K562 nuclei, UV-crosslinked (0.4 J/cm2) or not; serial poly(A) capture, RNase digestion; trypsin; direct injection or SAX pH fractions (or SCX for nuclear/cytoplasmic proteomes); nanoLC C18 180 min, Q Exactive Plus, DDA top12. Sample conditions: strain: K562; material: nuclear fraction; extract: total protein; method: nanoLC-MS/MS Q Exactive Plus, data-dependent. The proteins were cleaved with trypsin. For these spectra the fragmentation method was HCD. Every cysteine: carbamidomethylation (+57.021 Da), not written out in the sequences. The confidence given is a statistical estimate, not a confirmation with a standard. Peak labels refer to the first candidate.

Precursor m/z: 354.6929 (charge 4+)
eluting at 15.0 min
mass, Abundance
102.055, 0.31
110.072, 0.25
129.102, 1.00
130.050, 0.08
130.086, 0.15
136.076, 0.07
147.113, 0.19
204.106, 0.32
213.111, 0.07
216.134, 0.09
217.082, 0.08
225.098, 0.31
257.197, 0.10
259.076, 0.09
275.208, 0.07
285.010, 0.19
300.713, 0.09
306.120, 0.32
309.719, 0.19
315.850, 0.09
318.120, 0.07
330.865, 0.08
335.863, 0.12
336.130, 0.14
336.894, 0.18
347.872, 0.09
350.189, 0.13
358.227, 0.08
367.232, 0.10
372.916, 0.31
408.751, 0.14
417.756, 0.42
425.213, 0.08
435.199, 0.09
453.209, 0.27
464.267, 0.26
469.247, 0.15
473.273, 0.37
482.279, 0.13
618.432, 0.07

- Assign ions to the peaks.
  147.113 y1 +K, 275.208 y2 +K, 618.432 y5 +SKK, 309.719 y5(2+), 367.232 y6(2+) +D, 417.756 y7(2+) +T, 482.279 y8(2+) +E, 225.098 b2 +HS, 453.209 b4 +EV, 129.102 y1-H2O, 130.086 y1-NH3, 257.197 y2-H2O, 300.713 y5-H2O(2+), 358.227 y6-H2O(2+), 408.751 y7-H2O(2+), 473.273 y8-H2O(2+), 336.130 b3-H2O, 435.199 b4-H2O, 425.213 a4, 350.189 precursor-H2O(4+), 216.134 internal SK, 217.082 internal SE, 102.055 Imm-E, 110.072 Imm-H

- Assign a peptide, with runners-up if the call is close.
  HSEVETDSKKKK
Match confidence: firm

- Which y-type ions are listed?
  y1, y2, y5, y6, y7 and y8.

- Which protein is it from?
  Cell growth-regulating nucleolar protein (LYAR, Q9NX58), residues 275 to 286.

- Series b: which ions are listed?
  b2 and b4.

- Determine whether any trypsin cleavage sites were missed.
  3, located after K9, K10 and K11.